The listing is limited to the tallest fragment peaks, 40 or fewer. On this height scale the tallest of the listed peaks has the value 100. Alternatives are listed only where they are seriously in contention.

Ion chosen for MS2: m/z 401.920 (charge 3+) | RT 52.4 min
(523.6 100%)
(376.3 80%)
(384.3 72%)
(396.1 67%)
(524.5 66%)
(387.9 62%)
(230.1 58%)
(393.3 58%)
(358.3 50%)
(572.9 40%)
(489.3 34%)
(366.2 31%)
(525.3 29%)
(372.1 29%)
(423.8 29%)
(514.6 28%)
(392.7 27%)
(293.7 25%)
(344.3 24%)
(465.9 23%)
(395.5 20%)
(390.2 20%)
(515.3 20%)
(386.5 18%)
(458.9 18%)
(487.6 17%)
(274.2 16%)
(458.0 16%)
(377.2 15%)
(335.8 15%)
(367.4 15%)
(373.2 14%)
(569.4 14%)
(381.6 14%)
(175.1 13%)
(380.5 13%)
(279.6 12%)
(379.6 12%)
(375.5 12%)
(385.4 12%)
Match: [TMT6plex]-NLGVSQK[TMT6plex]
Reliability: 80%
Alternative assignments: -
Fragment assignments: y1 (376.3), precursor-H2O³⁺ (396.1), y1-H2O (358.3), b1 (344.3), y1 13C (377.2)

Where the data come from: The sample was prepared from Homo sapiens. Reduction with DTT, chloroacetamide alkylation, trypsin digestion, C18 desalting, TMT10plex labeling, pooled, high-pH reversed-phase fractionation into 8 fractions; nano-LC C18 50 cm, Orbitrap Fusion, multinotch SPS-MS3 quantitation. Protein cleavage by trypsin. MS instrument: Orbitrap Fusion | fragmentation: CID. Fragment masses are of low resolution, good to about 0.5 m/z.